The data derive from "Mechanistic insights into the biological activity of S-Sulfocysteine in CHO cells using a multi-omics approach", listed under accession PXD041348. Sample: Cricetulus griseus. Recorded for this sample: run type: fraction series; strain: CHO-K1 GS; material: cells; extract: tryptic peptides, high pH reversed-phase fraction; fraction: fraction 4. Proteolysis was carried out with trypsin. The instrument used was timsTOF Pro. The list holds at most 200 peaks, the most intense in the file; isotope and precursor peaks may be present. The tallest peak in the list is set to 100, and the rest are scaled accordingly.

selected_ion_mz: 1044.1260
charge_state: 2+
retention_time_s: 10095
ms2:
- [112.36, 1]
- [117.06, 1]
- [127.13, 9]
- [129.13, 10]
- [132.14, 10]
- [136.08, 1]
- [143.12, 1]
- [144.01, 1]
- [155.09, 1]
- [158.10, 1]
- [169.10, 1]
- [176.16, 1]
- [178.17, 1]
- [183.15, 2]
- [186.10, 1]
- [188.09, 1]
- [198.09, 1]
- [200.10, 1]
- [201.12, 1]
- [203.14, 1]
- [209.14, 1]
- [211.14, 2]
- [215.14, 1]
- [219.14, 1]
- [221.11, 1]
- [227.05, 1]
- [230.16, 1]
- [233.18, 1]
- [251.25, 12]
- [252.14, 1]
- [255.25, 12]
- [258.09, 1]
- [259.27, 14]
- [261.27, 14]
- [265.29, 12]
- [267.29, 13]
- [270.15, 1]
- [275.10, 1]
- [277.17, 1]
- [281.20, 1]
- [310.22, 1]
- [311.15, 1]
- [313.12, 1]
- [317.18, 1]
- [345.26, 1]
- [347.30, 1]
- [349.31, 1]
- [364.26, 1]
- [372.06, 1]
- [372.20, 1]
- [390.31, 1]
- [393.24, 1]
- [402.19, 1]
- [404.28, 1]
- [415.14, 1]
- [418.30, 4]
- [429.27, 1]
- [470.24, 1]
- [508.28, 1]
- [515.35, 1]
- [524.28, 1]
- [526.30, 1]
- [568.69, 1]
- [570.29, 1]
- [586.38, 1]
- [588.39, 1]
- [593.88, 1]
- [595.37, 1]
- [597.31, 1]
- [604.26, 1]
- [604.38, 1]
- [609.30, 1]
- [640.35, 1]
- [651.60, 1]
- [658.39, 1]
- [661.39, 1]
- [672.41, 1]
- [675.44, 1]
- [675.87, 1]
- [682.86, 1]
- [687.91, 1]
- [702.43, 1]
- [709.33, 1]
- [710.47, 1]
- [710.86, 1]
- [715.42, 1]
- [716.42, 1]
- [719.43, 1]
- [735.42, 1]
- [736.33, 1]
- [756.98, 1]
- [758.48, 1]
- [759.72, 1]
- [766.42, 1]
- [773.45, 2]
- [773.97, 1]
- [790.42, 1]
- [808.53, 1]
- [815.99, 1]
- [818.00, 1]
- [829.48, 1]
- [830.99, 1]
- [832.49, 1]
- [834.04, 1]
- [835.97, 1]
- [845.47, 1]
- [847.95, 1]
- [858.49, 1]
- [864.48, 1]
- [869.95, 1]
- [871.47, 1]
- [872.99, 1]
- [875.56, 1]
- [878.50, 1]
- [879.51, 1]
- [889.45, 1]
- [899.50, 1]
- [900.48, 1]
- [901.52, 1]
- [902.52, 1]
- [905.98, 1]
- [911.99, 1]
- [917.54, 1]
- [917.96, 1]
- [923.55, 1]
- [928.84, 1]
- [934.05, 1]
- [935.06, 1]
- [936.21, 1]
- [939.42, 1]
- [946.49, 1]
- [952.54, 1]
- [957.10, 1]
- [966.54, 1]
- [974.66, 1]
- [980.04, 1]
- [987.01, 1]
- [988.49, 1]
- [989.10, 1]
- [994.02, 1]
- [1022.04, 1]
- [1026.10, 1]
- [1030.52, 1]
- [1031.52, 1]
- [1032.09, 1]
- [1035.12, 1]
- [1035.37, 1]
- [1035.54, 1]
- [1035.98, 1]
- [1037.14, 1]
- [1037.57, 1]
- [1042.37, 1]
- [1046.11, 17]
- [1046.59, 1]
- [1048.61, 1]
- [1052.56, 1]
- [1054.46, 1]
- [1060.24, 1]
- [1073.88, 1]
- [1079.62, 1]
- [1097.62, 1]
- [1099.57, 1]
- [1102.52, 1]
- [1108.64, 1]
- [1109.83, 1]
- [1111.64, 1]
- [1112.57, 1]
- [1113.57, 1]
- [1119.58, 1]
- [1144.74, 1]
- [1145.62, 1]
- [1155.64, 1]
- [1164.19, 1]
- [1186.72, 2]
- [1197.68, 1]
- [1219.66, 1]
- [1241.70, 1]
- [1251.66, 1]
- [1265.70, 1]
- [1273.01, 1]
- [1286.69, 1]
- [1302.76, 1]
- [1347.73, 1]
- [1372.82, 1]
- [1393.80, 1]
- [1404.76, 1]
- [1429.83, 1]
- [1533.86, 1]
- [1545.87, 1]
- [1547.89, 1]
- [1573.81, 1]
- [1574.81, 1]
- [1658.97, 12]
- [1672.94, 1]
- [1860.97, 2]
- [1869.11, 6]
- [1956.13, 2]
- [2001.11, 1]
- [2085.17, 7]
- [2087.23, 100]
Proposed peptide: [TMTpro]-LPAEWPDK[TMTpro]LPLSL
P(correct): 0.90
Next best: none in contention
Calculated monoisotopic mass: 2086.2324 Da | Error: +2.4 ppm | Matched intensity: 50% | Cleavages seen: 10 of 12 | Cleavage: one end was not made by the enzyme
Matched peaks:
y2 219.14
y4 429.27
y6 974.66
y8 1186.72
y8(2+) 593.88
y9 1372.82
b1 418.30
b2 515.35
b3 586.38
b4 715.42
b5 901.52
b8 1545.87
b8(2+) 773.45
b9 1658.97
b11 1869.11
b12 1956.13
y2-H2O 201.12
a1 390.31
p-H2O(2+) 1035.12
p 2087.23
reporter 127.13
reporter 129.13
reporter 132.14
b4 M+1 716.42
b5 M+1 902.52